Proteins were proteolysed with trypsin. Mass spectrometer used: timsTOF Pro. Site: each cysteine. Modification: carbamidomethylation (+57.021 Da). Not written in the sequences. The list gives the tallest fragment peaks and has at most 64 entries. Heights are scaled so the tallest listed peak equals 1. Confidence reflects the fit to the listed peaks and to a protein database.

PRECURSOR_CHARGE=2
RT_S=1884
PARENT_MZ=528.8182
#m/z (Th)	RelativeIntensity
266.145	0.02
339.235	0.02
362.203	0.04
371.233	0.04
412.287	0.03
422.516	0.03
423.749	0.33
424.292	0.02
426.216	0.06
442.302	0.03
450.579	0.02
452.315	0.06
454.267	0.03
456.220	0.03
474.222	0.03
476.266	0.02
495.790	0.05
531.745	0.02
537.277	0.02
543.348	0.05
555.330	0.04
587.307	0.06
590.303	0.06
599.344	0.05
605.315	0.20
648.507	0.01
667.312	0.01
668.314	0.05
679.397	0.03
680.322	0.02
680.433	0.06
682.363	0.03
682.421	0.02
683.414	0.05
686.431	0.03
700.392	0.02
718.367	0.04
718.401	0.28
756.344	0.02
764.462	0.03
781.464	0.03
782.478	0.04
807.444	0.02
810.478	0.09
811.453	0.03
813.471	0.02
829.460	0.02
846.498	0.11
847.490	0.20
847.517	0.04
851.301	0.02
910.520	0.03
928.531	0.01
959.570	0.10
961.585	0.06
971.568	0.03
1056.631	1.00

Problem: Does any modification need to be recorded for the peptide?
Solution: No modifications to list.

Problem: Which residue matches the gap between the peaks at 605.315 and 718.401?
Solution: Subtraction gives 113.086, which matches the residue mass of leucine or isoleucine (L/I) (113.084).

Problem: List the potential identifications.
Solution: PLKIEVTEK
Assignment confidence: 99%

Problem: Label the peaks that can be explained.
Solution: 339.235 is b3 | 423.749 is y7(2+) | 452.315 is b4 | 476.266 is y4 | 587.307 is y5-18 | 605.315 is y5 | 680.433 is b6 | 700.392 is y6-18 | 718.401 is y6 | 764.462 is b7-17 | 829.460 is y7-17 | 846.498 is y7 | 910.520 is b8 | 959.570 is y8 | 1056.631 is p

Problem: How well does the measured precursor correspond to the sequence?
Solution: Taking 528.8186 as the calculated m/z, the error equals -0.8 ppm.

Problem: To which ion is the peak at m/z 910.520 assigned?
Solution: That's b8 at m/z 910.520, in other words the first 8 residues (PLKIEVTE), charge 1+.

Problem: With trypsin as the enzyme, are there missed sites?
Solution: Yes, 1; the enzyme did not cut after K3.